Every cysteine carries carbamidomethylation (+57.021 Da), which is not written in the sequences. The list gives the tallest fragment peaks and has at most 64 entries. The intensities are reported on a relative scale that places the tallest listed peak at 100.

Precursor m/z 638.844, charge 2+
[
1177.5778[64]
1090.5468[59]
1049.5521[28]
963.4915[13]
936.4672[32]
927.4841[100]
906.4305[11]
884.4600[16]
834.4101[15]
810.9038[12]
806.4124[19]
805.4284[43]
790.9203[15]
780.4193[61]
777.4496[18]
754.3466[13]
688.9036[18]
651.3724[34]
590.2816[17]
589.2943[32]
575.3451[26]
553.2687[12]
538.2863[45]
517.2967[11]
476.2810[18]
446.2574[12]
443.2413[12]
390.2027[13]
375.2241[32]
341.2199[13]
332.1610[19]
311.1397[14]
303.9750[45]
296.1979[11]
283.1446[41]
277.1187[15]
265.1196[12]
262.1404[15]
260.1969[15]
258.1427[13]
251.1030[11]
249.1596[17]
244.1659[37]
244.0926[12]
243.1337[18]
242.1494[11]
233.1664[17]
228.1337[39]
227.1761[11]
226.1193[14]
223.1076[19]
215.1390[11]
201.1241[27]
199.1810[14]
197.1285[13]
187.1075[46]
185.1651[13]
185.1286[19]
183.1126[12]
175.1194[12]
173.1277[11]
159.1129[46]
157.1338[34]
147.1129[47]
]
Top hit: LNLMTEVSELK (0.99)
PTMs: none | Chemical formula: C55H97N13O19S | Theoretical neutral mass: 1275.6744 Da | Cleavages seen: 6 of 10 | Organism: Bos taurus
Matched peaks:
[
1177.5778[64] [?]
1090.5468[59] [?]
1049.5521[28] [y9]
963.4915[13] [?]
936.4672[32] [y8]
927.4841[100] [?]
906.4305[11] [?]
884.4600[16] [?]
834.4101[15] [?]
810.9038[12] [?]
806.4124[19] [?]
805.4284[43] [y7]
790.9203[15] [?]
780.4193[61] [?]
777.4496[18] [?]
754.3466[13] [?]
688.9036[18] [?]
651.3724[34] [?]
590.2816[17] [?]
589.2943[32] [?]
575.3451[26] [y5]
553.2687[12] [?]
538.2863[45] [?]
517.2967[11] [?]
476.2810[18] [?]
446.2574[12] [?]
443.2413[12] [?]
390.2027[13] [?]
375.2241[32] [?]
341.2199[13] [b3]
332.1610[19] [?]
311.1397[14] [?]
303.9750[45] [?]
296.1979[11] [?]
283.1446[41] [?]
277.1187[15] [?]
265.1196[12] [?]
262.1404[15] [?]
260.1969[15] [y2]
258.1427[13] [?]
251.1030[11] [?]
249.1596[17] [?]
244.1659[37] [?]
244.0926[12] [?]
243.1337[18] [?]
242.1494[11] [?]
233.1664[17] [?]
228.1337[39] [b2]
227.1761[11] [?]
226.1193[14] [?]
223.1076[19] [?]
215.1390[11] [?]
201.1241[27] [?]
199.1810[14] [?]
197.1285[13] [?]
187.1075[46] [?]
185.1651[13] [?]
185.1286[19] [?]
183.1126[12] [?]
175.1194[12] [?]
173.1277[11] [?]
159.1129[46] [?]
157.1338[34] [?]
147.1129[47] [y1]
]
Likely also present: VSYFEIYLDK/2 at m/z 638.83, with b2 at 187.11, y2 at 262.14, y3 at 375.22, y4 at 538.29, y5 at 651.37, y7 at 927.48, y8 at 1090.55, y9 at 1177.58

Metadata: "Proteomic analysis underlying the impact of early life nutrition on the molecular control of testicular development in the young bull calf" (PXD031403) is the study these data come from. Sample species: Bos taurus. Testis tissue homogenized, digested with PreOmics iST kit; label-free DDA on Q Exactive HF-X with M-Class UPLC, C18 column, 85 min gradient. Sample conditions: material: testes parenchyma. The sample was digested using trypsin. Tandem mass spectra were obtained by HCD.